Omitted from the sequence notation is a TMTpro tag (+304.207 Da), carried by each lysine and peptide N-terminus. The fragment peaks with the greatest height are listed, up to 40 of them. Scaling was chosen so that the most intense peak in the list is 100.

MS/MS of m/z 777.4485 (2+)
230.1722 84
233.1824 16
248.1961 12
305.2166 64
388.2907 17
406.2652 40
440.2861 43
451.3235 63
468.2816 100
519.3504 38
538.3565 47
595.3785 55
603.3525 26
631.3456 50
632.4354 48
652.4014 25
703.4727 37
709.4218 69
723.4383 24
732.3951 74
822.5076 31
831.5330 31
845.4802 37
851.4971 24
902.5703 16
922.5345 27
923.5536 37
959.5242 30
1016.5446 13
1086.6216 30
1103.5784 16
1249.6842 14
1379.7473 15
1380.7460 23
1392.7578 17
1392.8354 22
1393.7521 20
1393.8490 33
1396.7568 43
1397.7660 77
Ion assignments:
- intact tag, 305.22
- a1, 440.29
- y1, 451.32
- b1, 468.28
- y2, 538.36
- y3, 595.38
- a2, 603.35
- b2, 631.35
- y4, 709.42
- b3, 732.40
- y5, 822.51
- b4, 845.48
- y6, 923.55
- b5, 959.52
- b6, 1016.54
- y7, 1086.62
- b7, 1103.58
Matches: {"YYTLNGSK": "99%"}
Modifications: only the fixed ones
Calculated mass: 1552.8746 Da
Mass error: +5.0 ppm
Matched intensity: 53%
From protein: Very long-chain specific acyl-CoA dehydrogenase, mitochondrial (Acadvl, P50544)
Organism: Mus musculus
Precursor neutral mass: 1552.882 Da

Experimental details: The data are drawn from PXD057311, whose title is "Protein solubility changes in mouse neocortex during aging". The material is from Mus musculus. Sample conditions: run type: fraction series; material: neocortex; fraction: basic pH fraction 20. Digested with trypsin. Note that the data were acquired on Orbitrap Exploris 480 with HCD fragmentation.